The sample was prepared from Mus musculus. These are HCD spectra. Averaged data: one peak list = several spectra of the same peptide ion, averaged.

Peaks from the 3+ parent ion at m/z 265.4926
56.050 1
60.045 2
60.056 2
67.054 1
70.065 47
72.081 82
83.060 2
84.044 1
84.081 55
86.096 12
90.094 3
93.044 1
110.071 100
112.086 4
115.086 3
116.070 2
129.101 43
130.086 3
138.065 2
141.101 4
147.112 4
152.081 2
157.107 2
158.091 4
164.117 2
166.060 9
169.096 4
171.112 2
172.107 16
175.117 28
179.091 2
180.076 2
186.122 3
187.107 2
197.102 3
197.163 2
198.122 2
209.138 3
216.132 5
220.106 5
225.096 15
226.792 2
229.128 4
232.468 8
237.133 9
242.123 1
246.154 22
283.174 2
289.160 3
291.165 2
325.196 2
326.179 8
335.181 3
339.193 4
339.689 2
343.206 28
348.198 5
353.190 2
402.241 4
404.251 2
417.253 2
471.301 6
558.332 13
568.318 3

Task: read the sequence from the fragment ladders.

The neutral mass calculated from the precursor m/z 265.4926 and charge 3+ is 793.456 Da.

y series (read from the C-terminus; start 19.018, water plus a proton):
y1 175.117: +156.099 = R
y2 246.154: +71.037 = A
y3 343.206: +97.052 = P
y4 471.301: +128.095 = K
y5 558.332: +87.031 = S
Last y ion to MH+: 236.13 = possibly H + V

From these steps alone: (236.13 Da)SKPAR.

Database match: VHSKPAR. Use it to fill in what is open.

The gap of 236.13 is VH, calculated 236.127.
Calculated mass 793.456 Da; observed 793.456 Da.

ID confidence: near certain, 99%
Matched peaks:
60.045 → immonium S
70.065 → immonium P
72.081 → immonium V
84.081 → immonium K-NH3
110.071 → immonium H
112.086 → immonium R-NH3
141.101 → internal-PA-CO
157.107 → y1-H2O
158.091 → y1-NH3
169.096 → internal-PA
172.107 → y3(2+)
175.117 → y1
197.102 → internal-HS-CO
198.122 → internal-SK-H2O
209.138 → a2
216.132 → internal-SK
225.096 → internal-HS
229.128 → y2-NH3
232.468 → y6(3+)
237.133 → b2
246.154 → y2
325.196 → y3-H2O
326.179 → y3-NH3
335.181 → internal-HSK-H2O
339.193 → y6-H2O(2+)
339.689 → y6-NH3(2+)
343.206 → y3
348.198 → y6(2+)
353.190 → internal-HSK
471.301 → y4
558.332 → y5